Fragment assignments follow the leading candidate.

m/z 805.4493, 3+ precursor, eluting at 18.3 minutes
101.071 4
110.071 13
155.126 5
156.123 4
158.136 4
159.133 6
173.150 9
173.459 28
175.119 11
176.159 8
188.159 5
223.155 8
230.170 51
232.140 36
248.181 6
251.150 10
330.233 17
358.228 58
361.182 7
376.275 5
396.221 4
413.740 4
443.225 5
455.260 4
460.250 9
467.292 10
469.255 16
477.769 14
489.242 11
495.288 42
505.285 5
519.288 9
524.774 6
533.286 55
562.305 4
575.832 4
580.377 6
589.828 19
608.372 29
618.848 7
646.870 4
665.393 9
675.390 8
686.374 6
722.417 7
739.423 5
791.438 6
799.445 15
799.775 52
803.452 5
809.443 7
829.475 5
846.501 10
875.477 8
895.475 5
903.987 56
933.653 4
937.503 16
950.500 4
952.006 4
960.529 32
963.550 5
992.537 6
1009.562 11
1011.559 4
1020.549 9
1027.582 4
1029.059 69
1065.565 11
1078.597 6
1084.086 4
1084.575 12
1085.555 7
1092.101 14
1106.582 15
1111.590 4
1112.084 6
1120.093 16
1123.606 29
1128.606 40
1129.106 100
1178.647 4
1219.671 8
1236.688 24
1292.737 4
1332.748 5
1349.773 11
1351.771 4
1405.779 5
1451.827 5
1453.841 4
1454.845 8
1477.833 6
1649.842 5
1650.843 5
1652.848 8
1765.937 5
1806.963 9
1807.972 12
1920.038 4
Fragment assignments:
* 175.119 = y1 +R
* 232.140 = y2 +G
* 361.182 = y3 +E
* 489.242 = y4 +Q
* 846.501 = y5 +K[TMT6plex]
* 1009.562 = y6 +Y
* 505.285 = y6^2+
* 1123.606 = y7 +N
* 562.305 = y7^2+
* 1236.688 = y8 +L
* 618.848 = y8^2+
* 1349.773 = y9 +L
* 675.390 = y9^2+
* 1477.833 = y10 +Q
* 739.423 = y10^2+
* 803.452 = y11^2+ +Q
* 875.477 = y13^2+ +GS
* 1806.963 = y14 +G
* 903.987 = y14^2+
* 1920.038 = y15 +L
* 960.529 = y15^2+
* 1029.059 = y16^2+ +H
* 686.374 = y16^3+
* 358.228 = b1 +[TMT6plex]-Q
* 495.288 = b2 +H
* 608.372 = b3 +L
* 665.393 = b4 +G
* 722.417 = b5 +G
* 809.443 = b6 +S
* 937.503 = b7 +Q
* 469.255 = b7^2+
* 1065.565 = b8 +Q
* 533.286 = b8^2+
* 1178.647 = b9 +L
* 589.828 = b9^2+
* 1405.779 = b11 +LN
* 963.550 = b13^2+ +YK[TMT6plex]
* 1027.582 = b14^2+ +Q
* 1092.101 = b15^2+ +E
* 829.475 = y5-17
* 992.537 = y6-17
* 1106.582 = y7-17
* 1219.671 = y8-17
* 1332.748 = y9-17
* 895.475 = y14-17^2+
* 1020.549 = y16-17^2+
* 791.438 = b6-18
* 396.221 = b6-18^2+
* 460.250 = b7-18^2+
* 524.774 = b8-17^2+
* 330.233 = a1
* 467.292 = a2
* 580.377 = a3
* 799.445 = prec-18^3+
* 799.775 = prec-17^3+
* 223.155 = int. HL-28
* 251.150 = int. HL
* 101.071 = imm. Q
* 110.071 = imm. H
* 230.170 = tag ion
* 1807.972 = y14 M+1
Proposed peptide: [TMT6plex]-QHLGGSQQLLNYK[TMT6plex]QEGR (0.99)
PTMs: a TMT 6/10/11-plex tag on the N-terminus and a TMT 6/10/11-plex tag on K13; Theoretical neutral mass: 2413.3232 Da; Precursor error: +1.2 ppm; Matched intensity: 71%; Backbone bonds with an ion: 16 of 16; Organism: Homo sapiens; Observed mass: 2413.326 Da; Order not fixed by the main ion series: none

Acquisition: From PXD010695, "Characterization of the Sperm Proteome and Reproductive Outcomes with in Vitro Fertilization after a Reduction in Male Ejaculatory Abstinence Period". The sample is from Homo sapiens. Peptides were produced with trypsin as the protease. Recorded with HCD fragmentation (instrument: Orbitrap Fusion).